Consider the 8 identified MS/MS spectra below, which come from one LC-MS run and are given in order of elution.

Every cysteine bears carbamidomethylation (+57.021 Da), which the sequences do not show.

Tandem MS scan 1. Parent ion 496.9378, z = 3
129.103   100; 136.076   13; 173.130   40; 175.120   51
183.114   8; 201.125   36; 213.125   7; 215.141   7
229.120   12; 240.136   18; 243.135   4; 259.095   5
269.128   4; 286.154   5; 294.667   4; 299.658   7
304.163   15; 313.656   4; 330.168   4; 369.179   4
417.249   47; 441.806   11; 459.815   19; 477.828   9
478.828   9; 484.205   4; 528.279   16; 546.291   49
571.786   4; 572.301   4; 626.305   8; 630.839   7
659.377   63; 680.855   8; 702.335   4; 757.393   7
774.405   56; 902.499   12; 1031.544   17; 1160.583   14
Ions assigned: 173.130 is int TV-CO | 175.120 is y1 | 183.114 is int TV-H2O | 201.125 is int TV | 213.125 is b2-NH3 | 215.141 is int LE-CO | 229.120 is int VE | 243.135 is int LE | 259.095 is int EE | 286.154 is y2-H2O | 304.163 is y2 | 330.168 is int TVE | 417.249 is y3 | 528.279 is y4-H2O | 546.291 is y4 | 571.786 is y9-H2O++ | 659.377 is y5 | 680.855 is y11++ | 774.405 is y6 | 902.499 is y7 | 1031.544 is y8 | 1160.583 is y9
Possible peptides: {"KTVEEKDLEIER": "99%"}
From protein: Kinesin-like protein KIF22 (KIF22, Q14807)
Residues: 473-484

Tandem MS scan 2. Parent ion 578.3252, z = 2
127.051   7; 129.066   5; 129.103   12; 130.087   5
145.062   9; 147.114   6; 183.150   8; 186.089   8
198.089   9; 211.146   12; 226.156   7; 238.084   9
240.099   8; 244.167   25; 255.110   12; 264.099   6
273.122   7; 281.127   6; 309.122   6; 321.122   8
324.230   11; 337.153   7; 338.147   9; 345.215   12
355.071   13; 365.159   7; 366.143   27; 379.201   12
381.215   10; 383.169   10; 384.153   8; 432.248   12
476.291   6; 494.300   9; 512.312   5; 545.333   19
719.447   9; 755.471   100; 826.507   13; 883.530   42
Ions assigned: 127.051 is b2-H2O | 129.066 is int GA | 129.103 is y1-H2O | 130.087 is y1-NH3 | 145.062 is b2 | 147.114 is y1 | 183.150 is int PL-CO | 186.089 is int QG | 211.146 is int PL | 226.156 is y2-H2O | 244.167 is y2 | 255.110 is b3-H2O | 273.122 is b3 | 324.230 is int PLL | 345.215 is y3 | 383.169 is b5-H2O | 384.153 is b5-NH3 | 432.248 is y4 | 512.312 is int PLLST | 545.333 is y5 | 755.471 is y7 | 826.507 is y8 | 883.530 is y9
Possible peptides: {"GSQGAPLLSTPK": "99%"}
From protein: Kinesin-like protein KIF22 (KIF22, Q14807)
Residues: 454-465

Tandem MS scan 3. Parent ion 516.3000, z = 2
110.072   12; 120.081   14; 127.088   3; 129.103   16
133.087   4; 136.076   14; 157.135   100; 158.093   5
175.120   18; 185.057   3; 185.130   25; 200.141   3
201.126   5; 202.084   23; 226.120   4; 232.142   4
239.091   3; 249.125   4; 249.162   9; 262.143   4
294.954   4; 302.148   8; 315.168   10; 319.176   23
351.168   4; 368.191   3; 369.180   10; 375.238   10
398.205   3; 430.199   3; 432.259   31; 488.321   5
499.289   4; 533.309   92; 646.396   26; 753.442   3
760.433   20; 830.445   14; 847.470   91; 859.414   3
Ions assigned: 157.135 is a2 | 158.093 is y1-NH3 | 175.120 is y1 | 185.130 is b2 | 201.126 is int IS | 202.084 is int SN | 232.142 is y2 | 302.148 is y3-NH3 | 315.168 is int ISN | 319.176 is y3 | 368.191 is b4-H2O | 369.180 is b4-NH3 | 432.259 is y4 | 499.289 is b5 | 533.309 is y5 | 646.396 is y6 | 760.433 is y7 | 830.445 is y8-NH3 | 847.470 is y8
Possible peptides: {"AISNLTISGR": "99%"}

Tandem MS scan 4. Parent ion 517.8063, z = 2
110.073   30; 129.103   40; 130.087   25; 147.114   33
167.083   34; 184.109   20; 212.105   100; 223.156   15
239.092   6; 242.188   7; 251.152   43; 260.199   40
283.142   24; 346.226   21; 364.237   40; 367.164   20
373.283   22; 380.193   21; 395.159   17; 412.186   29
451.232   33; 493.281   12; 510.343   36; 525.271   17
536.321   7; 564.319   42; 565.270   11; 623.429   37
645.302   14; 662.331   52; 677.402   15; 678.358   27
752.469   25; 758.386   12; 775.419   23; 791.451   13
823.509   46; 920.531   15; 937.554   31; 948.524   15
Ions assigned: 110.073 is imm. H | 129.103 is y1-H2O | 130.087 is y1-NH3 | 147.114 is y1 | 184.109 is a2 | 212.105 is b2 | 223.156 is int IH-CO | 242.188 is y2-H2O | 251.152 is int IH | 260.199 is y2 | 283.142 is b3 | 364.237 is int IHI | 373.283 is y3 | 380.193 is int EIH | 395.159 is b4-NH3 | 412.186 is b4 | 451.232 is int AEIH | 493.281 is int EIHI | 510.343 is y4 | 525.271 is b5 | 623.429 is y5 | 645.302 is b6-NH3 | 662.331 is b6 | 752.469 is y6 | 758.386 is b7-NH3 | 775.419 is b7 | 823.509 is y7 | 920.531 is y8-NH3 | 937.554 is y8
Possible peptides: {"PNAEIHILK": "99%"}
From protein: Kinesin-like protein KIF22 (KIF22, Q14807)
Residues: 544-552

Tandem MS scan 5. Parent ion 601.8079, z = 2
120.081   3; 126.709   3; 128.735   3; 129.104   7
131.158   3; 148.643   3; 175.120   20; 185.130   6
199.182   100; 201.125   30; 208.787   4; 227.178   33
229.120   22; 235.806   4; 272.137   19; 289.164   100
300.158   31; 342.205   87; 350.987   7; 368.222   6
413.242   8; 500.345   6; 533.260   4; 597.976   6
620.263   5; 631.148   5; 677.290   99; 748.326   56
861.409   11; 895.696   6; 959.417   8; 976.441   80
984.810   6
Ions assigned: 175.120 is y1 | 185.130 is int LA | 199.182 is a2 | 201.125 is int ID-CO | 227.178 is b2 | 229.120 is int ID | 272.137 is y2-NH3 | 289.164 is y2 | 300.158 is int DLA | 342.205 is b3 | 413.242 is int IDLA | 620.263 is y5 | 677.290 is y6 | 748.326 is y7 | 861.409 is y8 | 959.417 is y9-NH3 | 976.441 is y9
Possible peptides: {"LIDLAGSEDNR": "99%"}
From protein: Kinesin-like protein KIF22 (KIF22, Q14807)
Residues: 272-282

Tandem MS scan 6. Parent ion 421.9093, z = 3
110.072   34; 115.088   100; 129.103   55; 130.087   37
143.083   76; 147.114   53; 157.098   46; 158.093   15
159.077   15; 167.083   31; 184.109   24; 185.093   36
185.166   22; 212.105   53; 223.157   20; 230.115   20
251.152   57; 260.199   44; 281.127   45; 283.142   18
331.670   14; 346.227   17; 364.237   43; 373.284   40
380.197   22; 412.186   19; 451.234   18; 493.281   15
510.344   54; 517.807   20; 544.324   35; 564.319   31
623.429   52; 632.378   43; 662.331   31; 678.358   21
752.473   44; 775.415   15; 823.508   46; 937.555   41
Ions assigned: 110.072 is imm. H | 115.088 is a2 | 129.103 is y1-H2O | 130.087 is y1-NH3 | 143.083 is b2 | 147.114 is y1 | 157.098 is int SP-CO | 159.077 is int AS | 167.083 is int SP-H2O | 185.093 is int SP | 212.105 is b3-H2O | 223.157 is int IH-CO | 230.115 is b3 | 251.152 is int IH | 260.199 is y2 | 283.142 is int PNA | 364.237 is int IHI | 373.284 is y3 | 380.197 is int EIH | 412.186 is int PNAE | 451.234 is int AEIH | 493.281 is int EIHI | 510.344 is y4 | 517.807 is y9++ | 623.429 is y5 | 662.331 is int PNAEIH | 752.473 is y6 | 823.508 is y7 | 937.555 is y8
Possible peptides: {"AASPNAEIHILK": "99%"}
From protein: Kinesin-like protein KIF22 (KIF22, Q14807)
Residues: 541-552

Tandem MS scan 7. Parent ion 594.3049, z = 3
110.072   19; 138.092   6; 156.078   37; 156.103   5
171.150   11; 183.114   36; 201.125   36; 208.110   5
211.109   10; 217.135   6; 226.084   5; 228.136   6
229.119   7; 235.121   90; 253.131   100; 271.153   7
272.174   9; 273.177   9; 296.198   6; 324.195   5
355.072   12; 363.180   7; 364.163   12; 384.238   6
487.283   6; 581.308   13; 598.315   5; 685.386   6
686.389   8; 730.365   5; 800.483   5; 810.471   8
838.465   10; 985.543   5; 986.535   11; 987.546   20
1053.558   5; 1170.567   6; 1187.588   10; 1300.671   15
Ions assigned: 110.072 is imm. H | 156.078 is y1 | 201.125 is a2 | 211.109 is b2-H2O | 228.136 is int IN | 229.119 is b2 | 235.121 is y2-H2O | 253.131 is y2 | 271.153 is int NR | 324.195 is b3-H2O | 363.180 is y3-H2O | 364.163 is y3-NH3 | 384.238 is int INR | 581.308 is y5 | 838.465 is b7-H2O | 1053.558 is b9-H2O
Possible peptides: {"EVINRPFTNESLQPH": "90%"}
From protein: Kinesin-like protein KIF22 (KIF22, Q14807)
Residues: 367-381

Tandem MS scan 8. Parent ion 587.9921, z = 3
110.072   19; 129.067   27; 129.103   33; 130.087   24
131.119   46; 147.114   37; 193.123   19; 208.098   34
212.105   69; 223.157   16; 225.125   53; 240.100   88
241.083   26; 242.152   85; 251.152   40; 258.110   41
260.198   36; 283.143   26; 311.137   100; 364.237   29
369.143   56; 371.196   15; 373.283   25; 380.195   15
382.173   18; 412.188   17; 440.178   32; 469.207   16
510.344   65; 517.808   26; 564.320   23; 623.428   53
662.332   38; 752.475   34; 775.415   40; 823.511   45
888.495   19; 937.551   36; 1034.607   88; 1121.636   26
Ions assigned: 110.072 is imm. H | 129.103 is y1-H2O | 130.087 is y1-NH3 | 147.114 is y1 | 212.105 is int PN | 223.157 is int IH-CO | 225.125 is b2-NH3 | 240.100 is int QE-H2O | 242.152 is b2 | 251.152 is int IH | 258.110 is int QE | 260.198 is y2 | 283.143 is int PNA | 364.237 is int IHI | 371.196 is b3 | 373.283 is y3 | 380.195 is int EIH | 412.188 is int PNAE | 510.344 is y4 | 517.808 is y9++ | 623.428 is y5 | 662.332 is int PNAEIH | 752.475 is y6 | 823.511 is y7 | 937.551 is y8 | 1034.607 is y9 | 1121.636 is y10
Possible peptides: {"IQEQAASPNAEIHILK": "99%"}
From protein: Kinesin-like protein KIF22 (KIF22, Q14807)
Residues: 537-552

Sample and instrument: Sample: Homo sapiens. The fragments were produced by HCD.